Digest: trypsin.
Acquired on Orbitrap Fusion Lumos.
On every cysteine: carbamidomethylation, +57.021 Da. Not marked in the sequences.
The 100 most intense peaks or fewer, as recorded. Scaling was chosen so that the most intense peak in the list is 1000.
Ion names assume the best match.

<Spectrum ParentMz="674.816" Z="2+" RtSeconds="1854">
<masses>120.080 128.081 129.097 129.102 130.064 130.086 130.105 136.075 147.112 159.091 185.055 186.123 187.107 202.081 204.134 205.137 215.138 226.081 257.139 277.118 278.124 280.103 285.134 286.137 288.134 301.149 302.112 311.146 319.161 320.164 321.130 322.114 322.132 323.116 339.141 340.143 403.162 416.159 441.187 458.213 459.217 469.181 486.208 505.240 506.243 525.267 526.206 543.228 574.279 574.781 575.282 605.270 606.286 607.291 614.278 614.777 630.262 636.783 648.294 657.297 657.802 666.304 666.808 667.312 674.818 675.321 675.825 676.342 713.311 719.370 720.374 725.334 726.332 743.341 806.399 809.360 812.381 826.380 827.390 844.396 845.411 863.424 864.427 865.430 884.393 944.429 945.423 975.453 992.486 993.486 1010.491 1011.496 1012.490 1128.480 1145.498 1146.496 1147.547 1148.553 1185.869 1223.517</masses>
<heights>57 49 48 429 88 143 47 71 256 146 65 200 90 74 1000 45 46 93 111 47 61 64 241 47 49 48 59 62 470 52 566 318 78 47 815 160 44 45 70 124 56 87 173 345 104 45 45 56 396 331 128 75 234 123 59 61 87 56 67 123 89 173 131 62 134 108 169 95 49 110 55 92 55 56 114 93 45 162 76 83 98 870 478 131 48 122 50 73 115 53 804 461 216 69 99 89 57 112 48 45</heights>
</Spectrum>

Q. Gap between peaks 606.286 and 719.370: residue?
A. The peaks are 113.084 apart, matching leucine or isoleucine (L/I) with residue mass 113.084.

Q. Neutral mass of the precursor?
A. 1347.617 Da = 2 × (m/z − 1.00728).

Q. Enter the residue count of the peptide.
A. 12 residues in total.

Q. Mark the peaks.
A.
147.112	y1
204.134	y2
319.161	y3
505.240	y4
606.286	y5
719.370	y6
806.399	y7
863.424	y8
1010.491	y9
1147.547	y10
574.279	y10²⁺
202.081	b2
339.141	b3
486.208	b4
543.228	b5
630.262	b6
743.341	b7
844.396	b8
1145.498	b10
129.102	y1-H2O
130.086	y1-NH3
186.123	y2-H2O
187.107	y2-NH3
301.149	y3-H2O
845.411	y8-H2O
992.486	y9-H2O
185.055	b2-NH3
321.130	b3-H2O
322.114	b3-NH3
469.181	b4-NH3
526.206	b5-NH3
725.334	b7-H2O
826.380	b8-H2O
1128.480	b10-NH3
311.146	a3
458.213	a4
666.304	precursor-NH3²⁺
674.818	precursor²⁺
215.138	internal LT
257.139	internal HF-CO
285.134	internal HF
288.134	internal TW
302.112	internal WD
403.162	internal TWD
120.080	F immonium
159.091	W immonium
130.105	y1-H2O isotope
205.137	y2 isotope
286.137	internal HF isotope
320.164	y3 isotope
322.132	b3-H2O isotope
323.116	b3-NH3 isotope
340.143	b3 isotope
459.217	a4 isotope
506.243	y4 isotope
574.781	y10²⁺ isotope
575.282	y10²⁺ 2nd isotope
607.291	y5 isotope
666.808	precursor-NH3²⁺ isotope
667.312	precursor-NH3²⁺ 2nd isotope
675.321	precursor²⁺ isotope
675.825	precursor²⁺ 2nd isotope
720.374	y6 isotope
726.332	b7-H2O isotope
827.390	b8-H2O isotope
864.427	y8 isotope
865.430	y8 2nd isotope
993.486	y9-H2O isotope
1011.496	y9 isotope
1012.490	y9 2nd isotope
1146.496	b10 isotope

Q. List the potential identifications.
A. SNHFGSLTWDGK (99%)

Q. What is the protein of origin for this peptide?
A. Cell shape-determining protein MreC (Fjoh_1457, A5FJX7), residues 174 to 185.

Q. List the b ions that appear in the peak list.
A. b2, b3, b4, b5, b6, b7, b8 and b10.